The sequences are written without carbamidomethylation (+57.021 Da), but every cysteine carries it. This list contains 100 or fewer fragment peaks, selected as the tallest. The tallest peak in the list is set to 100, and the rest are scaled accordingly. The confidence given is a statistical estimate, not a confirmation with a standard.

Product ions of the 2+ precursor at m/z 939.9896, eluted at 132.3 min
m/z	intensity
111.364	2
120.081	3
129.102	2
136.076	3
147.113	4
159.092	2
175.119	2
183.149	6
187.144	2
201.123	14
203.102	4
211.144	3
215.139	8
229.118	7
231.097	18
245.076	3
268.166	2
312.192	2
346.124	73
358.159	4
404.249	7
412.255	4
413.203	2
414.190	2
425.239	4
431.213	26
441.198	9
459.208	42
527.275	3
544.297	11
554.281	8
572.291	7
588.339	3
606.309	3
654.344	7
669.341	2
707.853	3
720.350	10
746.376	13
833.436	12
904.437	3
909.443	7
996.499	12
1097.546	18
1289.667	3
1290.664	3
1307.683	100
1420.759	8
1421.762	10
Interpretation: TEDILPITYINSDASVK
Est. probability: 0.99
Modifications: none
Matched intensity: 90%
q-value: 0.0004
Measured neutral mass: 1877.965 Da
Ion assignments:
| m/z | ion |
|---|---|
| 1307.683 | y12 |
| 346.124 | b3 |
| 459.208 | b4 |
| 431.213 | a4 |
| 231.097 | b2 |
| 1097.546 | y10 |
| 201.123 | internal-DI-CO |
| 996.499 | y9 |
| 833.436 | y8 |
| 544.297 | a5 |
| 720.350 | y7 |
| 1421.762 | y13 13C |
| 441.198 | b4-H2O |
| 1420.759 | y13 |
| 554.281 | b5-H2O |
| 215.139 | internal-IT |
| 229.118 | internal-DI |
| 654.344 | y12 2+ |
| 404.249 | y4 |
| 572.291 | b5 |
| 183.149 | internal-LP-CO |
| 147.113 | y1 |
| 203.102 | a2 |
| 358.159 | internal-EDI |
| 606.309 | y6 |
| 1290.664 | y12-NH3 |
| 245.076 | internal-ED |
| 588.339 | internal-PITYI |
| 136.076 | immonium Y |
| 211.144 | internal-LP |
| 1289.667 | y12-H2O |
| 312.192 | internal-PIT |
| 129.102 | y1-H2O |
| 669.341 | b6 |
| 187.144 | internal-IT-CO |

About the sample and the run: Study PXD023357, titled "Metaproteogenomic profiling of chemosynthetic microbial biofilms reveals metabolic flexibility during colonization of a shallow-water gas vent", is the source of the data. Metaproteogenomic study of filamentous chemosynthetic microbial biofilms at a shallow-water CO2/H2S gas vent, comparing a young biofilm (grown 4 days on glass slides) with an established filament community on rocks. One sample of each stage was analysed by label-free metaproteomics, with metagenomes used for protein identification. The sample: organism: microbial mat metagenome (Epsilon- and Gammaproteobacteria); material: filamentous microbial biofilm; setting: shallow-water marine gas vent, about 3 m depth; extract: total protein, Laemmli buffer and urea, in-gel trypsin digest; method: label-free nanoLC-MS/MS, C18, Q Exactive HF, data-dependent acquisition. Protein digestion was performed with trypsin.